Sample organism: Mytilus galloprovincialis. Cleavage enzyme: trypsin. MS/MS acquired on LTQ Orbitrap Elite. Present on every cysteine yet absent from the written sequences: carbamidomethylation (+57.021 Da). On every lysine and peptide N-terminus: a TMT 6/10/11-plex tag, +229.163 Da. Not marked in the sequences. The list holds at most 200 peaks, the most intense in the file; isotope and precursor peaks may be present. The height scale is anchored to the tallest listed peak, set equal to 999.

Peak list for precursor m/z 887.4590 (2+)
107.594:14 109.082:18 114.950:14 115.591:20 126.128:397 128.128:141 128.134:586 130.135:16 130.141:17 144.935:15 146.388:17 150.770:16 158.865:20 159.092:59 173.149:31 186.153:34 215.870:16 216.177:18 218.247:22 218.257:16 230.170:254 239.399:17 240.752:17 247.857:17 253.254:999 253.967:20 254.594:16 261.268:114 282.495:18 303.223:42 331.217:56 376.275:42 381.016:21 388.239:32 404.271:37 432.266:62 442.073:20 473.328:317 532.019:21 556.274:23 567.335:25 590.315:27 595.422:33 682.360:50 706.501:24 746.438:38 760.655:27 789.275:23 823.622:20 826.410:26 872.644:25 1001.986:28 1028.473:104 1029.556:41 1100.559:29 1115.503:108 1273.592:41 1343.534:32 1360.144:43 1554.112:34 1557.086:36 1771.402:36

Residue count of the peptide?
Peptide length = 12 residues.

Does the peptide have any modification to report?
None.

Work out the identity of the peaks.
y1 +K	376.275
y2 +P	473.328
y4 +SW	746.438
b1 +T	331.217
b2 +T	432.266
b4 +YS	682.360
b6 +GS	826.410
b8 +SD	1028.473
b9 +S	1115.503
a1	303.223
a2	404.271
a3	567.335
imm W	159.092
cleaved tag	230.170
tag reporter	126.128
tag reporter	128.128
tag reporter	128.134
tag reporter	130.135
tag reporter	130.141

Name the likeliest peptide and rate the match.
TTYSGSSDSWPK
Certainty: 0.99

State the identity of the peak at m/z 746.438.
m/z 746.438: y4, the last 4 residues (SWPK), charge 1+.

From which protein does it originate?
Apextrin C-terminal domain-containing protein (AM593_03994, A0A3L5TR93), residues 117 to 128.

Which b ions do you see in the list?
b1, b2, b4, b6, b8 and b9.

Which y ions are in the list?
y1, y2 and y4.